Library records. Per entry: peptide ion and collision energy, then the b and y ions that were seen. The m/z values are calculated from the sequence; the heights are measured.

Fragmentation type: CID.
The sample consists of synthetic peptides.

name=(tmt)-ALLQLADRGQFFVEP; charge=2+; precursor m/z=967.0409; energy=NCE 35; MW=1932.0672
m/z INTENSITY Ion
301.207 1 b1
414.291 4 b2
527.375 4 b3
648.385 2 b10++
655.434 7 b4
721.919 2 b11++
768.518 7 b5
795.454 20 b12++
823.398 2 y7
839.555 8 b6
844.988 15 b13++
909.509 100 b14++
954.582 7 b7
979.500 10 y8
1094.526 6 y9
1110.683 2 b8
1165.564 5 y10
1278.648 3 y11
1295.763 2 b10
1406.706 1 y12
1442.832 1 b11
1519.790 3 y13
1589.900 1 b12
1688.969 1 b13

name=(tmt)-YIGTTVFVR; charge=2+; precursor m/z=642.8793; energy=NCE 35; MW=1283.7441
m/z INTENSITY Ion
274.187 5 y2
393.234 76 b1
421.256 8 y3
446.766 1 y8++
506.318 43 b2
520.324 10 y4
563.339 17 b3
621.372 56 y5
664.387 13 b4
722.420 24 y6
765.434 46 b5
779.441 81 y7
864.503 66 b6
892.525 100 y8
1011.571 69 b7
1110.640 36 b8

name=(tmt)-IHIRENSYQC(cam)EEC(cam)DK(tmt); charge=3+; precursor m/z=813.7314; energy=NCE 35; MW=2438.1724
m/z INTENSITY Ion
326.170 1 y3++
343.254 12 b1
375.253 6 b4++
376.276 45 y1
439.774 3 b5++
480.313 13 b2
491.303 7 y2
496.796 7 b6++
535.228 3 y6++
540.312 3 b7++
593.397 8 b3
599.258 2 y7++
621.843 12 b8++
651.333 27 y3
680.789 3 y8++
685.873 32 b9++
724.305 6 y9++
749.498 10 b4
765.888 14 b10++
780.376 25 y4
781.327 66 y10++
830.409 22 b11++
878.541 5 b5
894.930 35 b12++
909.419 15 y5
923.898 9 y12++
974.946 3 b13++
980.441 13 y13++
992.584 3 b6
1032.459 100 b14++
1048.970 74 y14++
1069.449 14 y6
1079.616 2 b7
1197.508 6 y7
1242.679 5 b8
1360.571 3 y8
1370.738 3 b9
1447.603 3 y9
1561.646 2 y10
1659.811 1 b11
1690.689 1 y11

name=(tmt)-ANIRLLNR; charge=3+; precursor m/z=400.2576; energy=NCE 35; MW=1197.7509
m/z INTENSITY Ion
175.119 28 y1
258.169 3 y4++
289.162 17 y2
301.207 13 b1
336.219 3 y5++
342.721 92 b4++
392.761 5 y6++
402.246 14 y3
415.250 79 b2
449.783 8 y7++
455.805 59 b6++
512.827 100 b7++
515.330 71 y4
528.334 27 b3

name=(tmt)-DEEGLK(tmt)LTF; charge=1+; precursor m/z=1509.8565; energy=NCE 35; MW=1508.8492
m/z INTENSITY Ion
474.240 2 b2
603.282 6 b3
660.304 5 b4
737.476 14 y4
773.388 9 b5
850.560 4 y5
907.581 25 y6
1036.624 13 y7
1130.646 100 b6
1165.667 68 y8
1243.730 77 b7
1344.777 38 b8

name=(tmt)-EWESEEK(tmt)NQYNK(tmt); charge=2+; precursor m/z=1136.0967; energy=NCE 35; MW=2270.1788
m/z INTENSITY Ion
359.213 5 b1
376.276 15 y1
490.319 21 y2
545.292 12 b2
626.874 11 y6++
653.382 11 y3
674.335 40 b3
688.859 2 b7++
691.396 8 y7++
745.880 7 b8++
755.917 11 y8++
761.367 7 b4
781.441 13 y4
799.433 62 y9++
809.909 11 b9++
863.954 3 y10++
890.409 24 b5
891.441 18 b10++
895.484 31 y5
948.462 45 b11++
956.994 100 y11++
1019.452 49 b6
1252.741 43 y6
1376.710 27 b7
1381.784 26 y7
1490.753 23 b8
1510.827 12 y8
1597.859 54 y9
1618.811 26 b9
1726.901 15 y10
1781.875 10 b10
1895.918 26 b11
1912.980 30 y11

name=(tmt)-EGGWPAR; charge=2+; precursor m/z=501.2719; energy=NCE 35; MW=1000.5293
m/z INTENSITY Ion
175.119 28 y1
246.156 1 y2
343.209 8 y3
359.213 20 b1
416.234 5 b2
473.256 27 b3
529.288 4 y4
586.310 5 y5
643.331 44 y6
659.335 100 b4
756.388 8 b5
827.425 60 b6

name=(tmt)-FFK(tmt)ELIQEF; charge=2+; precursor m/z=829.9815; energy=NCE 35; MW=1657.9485
m/z INTENSITY Ion
377.239 5 b1
423.187 1 y3
505.807 41 b4++
524.307 3 b2
536.271 1 y4
562.349 39 b5++
618.891 49 b6++
649.356 1 y5
682.921 80 b7++
747.442 100 b8++
778.398 2 y6
881.565 4 b3
1010.608 8 b4
1123.692 15 b5
1135.656 5 y7
1236.776 24 b6
1282.724 8 y8
1364.834 2 b7

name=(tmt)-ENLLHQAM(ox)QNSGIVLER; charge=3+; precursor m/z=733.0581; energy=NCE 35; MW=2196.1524
m/z INTENSITY Ion
304.162 3 y2
343.713 3 y6++
359.213 3 b1
417.246 6 y3
418.745 9 b5++
473.256 9 b2
482.774 23 b6++
516.314 9 y4
518.293 19 b7++
581.798 3 y10++
586.340 10 b3
591.811 9 b8++
617.316 1 y11++
629.398 6 y5
655.840 7 b9++
681.346 6 y12++
686.420 10 y6
699.424 30 b4
712.861 100 b10++
749.875 9 y13++
756.377 6 b11++
773.452 9 y7
784.888 10 b12++
806.417 4 y14++
836.483 14 b5
841.430 12 b13++
862.959 4 y15++
887.495 9 y8
890.964 10 b14++
919.981 4 y16++
947.506 4 b15++
964.541 3 b6
1012.028 7 b16++
1015.553 7 y9
1035.578 3 b7
1162.589 6 y10
1233.626 7 y11
1310.672 6 b9

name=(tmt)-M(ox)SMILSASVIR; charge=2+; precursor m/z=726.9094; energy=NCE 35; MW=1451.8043
m/z INTENSITY Ion
288.203 10 y2
316.690 4 y6++
373.232 2 y7++
377.206 2 b1
429.774 2 y8++
464.238 69 b2
495.294 2 y9++
538.810 2 y10++
595.278 100 b3
632.373 21 y6
708.362 13 b4
821.446 12 b5
858.541 60 y8
989.581 87 y9
1076.613 3 y10
1165.616 90 b9
1278.700 87 b10

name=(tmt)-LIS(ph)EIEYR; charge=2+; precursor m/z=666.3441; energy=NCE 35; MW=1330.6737
m/z INTENSITY Ion
338.182 100 y2
343.254 18 b1
456.338 14 b2
467.225 26 y3
495.221 3 y7++
580.309 38 y4
623.337 26 b3
709.352 31 y5
752.379 11 b4
865.463 17 b5
876.350 7 y6
989.434 5 y7
994.506 42 b6
1157.569 9 b7

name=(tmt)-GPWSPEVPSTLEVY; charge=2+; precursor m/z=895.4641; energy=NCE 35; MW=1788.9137
m/z INTENSITY Ion
410.192 2 y3
570.324 5 b3
657.356 11 b4
711.356 2 y6
808.409 49 y7
883.451 3 b6
907.477 1 y8
982.520 100 b7
1133.573 5 y10
1166.604 2 b9
1220.604 3 y11
1267.652 2 b10
1380.736 5 b11
1509.779 2 b12

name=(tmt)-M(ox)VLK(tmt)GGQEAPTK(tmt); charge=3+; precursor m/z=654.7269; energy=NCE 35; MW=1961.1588
m/z INTENSITY Ion
287.692 2 y3++
376.276 13 y1
377.206 7 b1
451.761 1 y6++
473.812 11 b4++
476.274 5 b2
477.323 6 y2
480.272 1 y7++
502.322 6 b5++
508.782 1 y8++
530.833 7 b6++
574.376 100 y3
589.358 6 b3
594.862 21 b7++
659.384 25 b8++
687.411 18 y9++
694.902 64 b9++
743.953 16 y10++
774.456 15 y5
793.488 27 y11++
793.952 21 b11++
902.514 15 y6
959.536 4 y7
1016.557 10 y8
1060.659 1 b6
1388.797 1 b9